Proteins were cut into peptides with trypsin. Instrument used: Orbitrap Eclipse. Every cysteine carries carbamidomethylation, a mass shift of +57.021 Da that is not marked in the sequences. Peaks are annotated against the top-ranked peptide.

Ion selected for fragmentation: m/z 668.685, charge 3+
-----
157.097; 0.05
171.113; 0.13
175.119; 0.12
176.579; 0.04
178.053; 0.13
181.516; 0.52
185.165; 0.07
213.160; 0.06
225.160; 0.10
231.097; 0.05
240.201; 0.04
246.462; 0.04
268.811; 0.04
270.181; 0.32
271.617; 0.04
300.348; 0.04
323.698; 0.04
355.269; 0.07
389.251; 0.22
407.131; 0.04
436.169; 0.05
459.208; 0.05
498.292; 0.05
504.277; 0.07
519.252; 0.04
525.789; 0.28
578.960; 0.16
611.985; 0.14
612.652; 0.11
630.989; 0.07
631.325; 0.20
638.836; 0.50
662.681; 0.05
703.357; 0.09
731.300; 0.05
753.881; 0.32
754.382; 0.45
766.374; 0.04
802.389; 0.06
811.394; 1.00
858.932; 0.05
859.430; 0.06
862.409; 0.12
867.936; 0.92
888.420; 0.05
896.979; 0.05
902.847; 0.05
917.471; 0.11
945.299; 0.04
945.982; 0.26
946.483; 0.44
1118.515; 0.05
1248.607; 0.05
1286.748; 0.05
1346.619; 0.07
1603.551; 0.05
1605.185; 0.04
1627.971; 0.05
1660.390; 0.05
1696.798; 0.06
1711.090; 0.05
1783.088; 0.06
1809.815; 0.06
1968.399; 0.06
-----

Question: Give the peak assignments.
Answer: 175.119 (y1 +R), 389.251 (y3 +IT), 504.277 (y4 +D), 766.374 (y6 +FD), 525.789 (y8 2+ +KR), 638.836 (y10 2+ +PE), 703.357 (y11 2+ +E), 753.881 (y12 2+ +T), 811.394 (y13 2+ +D), 867.936 (y14 2+ +L), 578.960 (y14 3+), 917.471 (y15 2+ +V), 611.985 (y15 3+), 945.982 (y16 2+ +G), 630.989 (y16 3+), 171.113 (b2 +LG), 270.181 (b3 +V), 498.292 (b5 +LD), 802.389 (y13-H2O 2+), 858.932 (y14-H2O 2+), 859.430 (y14-NH3 2+), 662.681 (p-H2O 3+), 157.097 (internal GV), 185.165 (internal VL-CO), 213.160 (internal VL), 231.097 (internal TE), 459.208 (internal LDTE), 754.382 (y12 2+ isotope), 946.483 (y16 2+ isotope)

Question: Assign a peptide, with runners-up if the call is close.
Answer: {"LGVLDTEPEKRFDDITR": "high, 99%"}